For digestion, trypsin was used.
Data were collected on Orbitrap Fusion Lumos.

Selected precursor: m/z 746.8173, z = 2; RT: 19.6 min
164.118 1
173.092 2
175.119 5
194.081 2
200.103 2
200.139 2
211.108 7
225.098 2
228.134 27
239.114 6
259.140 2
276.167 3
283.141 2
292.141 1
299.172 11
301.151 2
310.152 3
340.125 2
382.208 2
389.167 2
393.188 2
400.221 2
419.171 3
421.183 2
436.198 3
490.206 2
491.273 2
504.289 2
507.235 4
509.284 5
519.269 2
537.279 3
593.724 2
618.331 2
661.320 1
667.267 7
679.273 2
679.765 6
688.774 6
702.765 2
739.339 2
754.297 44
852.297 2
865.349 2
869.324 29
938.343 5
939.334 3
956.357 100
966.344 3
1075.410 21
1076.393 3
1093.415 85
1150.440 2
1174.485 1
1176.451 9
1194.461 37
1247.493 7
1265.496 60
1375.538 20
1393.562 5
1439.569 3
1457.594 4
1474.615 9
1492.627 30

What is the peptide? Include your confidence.
1. VQATHSDSC[Carbamidomethyl]AC[Carbamidomethyl]TR (confident, 99%)

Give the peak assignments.
173.092 int. AT | 175.119 y1 | 200.103 int. QA | 200.139 a2 | 211.108 b2-NH3 | 225.098 int. HS | 228.134 b2 | 239.114 int. TH | 259.140 y2-NH3 | 276.167 y2 | 283.141 int. QAT-H2O | 292.141 int. ATH-H2O | 299.172 b3 | 301.151 int. QAT | 310.152 int. ATH | 340.125 int. HSD | 382.208 b4-H2O | 400.221 b4 | 419.171 y3-NH3 | 436.198 y3 | 490.206 y4-NH3 | 507.235 y4 | 509.284 a5 | 519.269 b5-H2O | 537.279 b5 | 667.267 y5 | 688.774 y12-NH3^2 | 739.339 b7 | 754.297 y6 | 852.297 y7-NH3 | 869.324 y7 | 938.343 y8-H2O | 939.334 y8-NH3 | 956.357 y8 | 1075.410 y9-H2O | 1076.393 y9-NH3 | 1093.415 y9 | 1176.451 y10-H2O | 1194.461 y10 | 1247.493 y11-H2O | 1265.496 y11 | 1375.538 y12-H2O | 1393.562 y12 | 1492.627 prec

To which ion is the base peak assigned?
m/z 956.357 is assigned as y8, that is, the last 8 residues (SDSCACTR), charge 1+.

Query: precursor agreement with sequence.
m/z (calc) = 746.8170; error = +0.4 ppm.

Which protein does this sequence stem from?
Peptidase S1 domain-containing protein (g.13287, A0A1B6GE75, Cuerna arida), residues 185 to 197.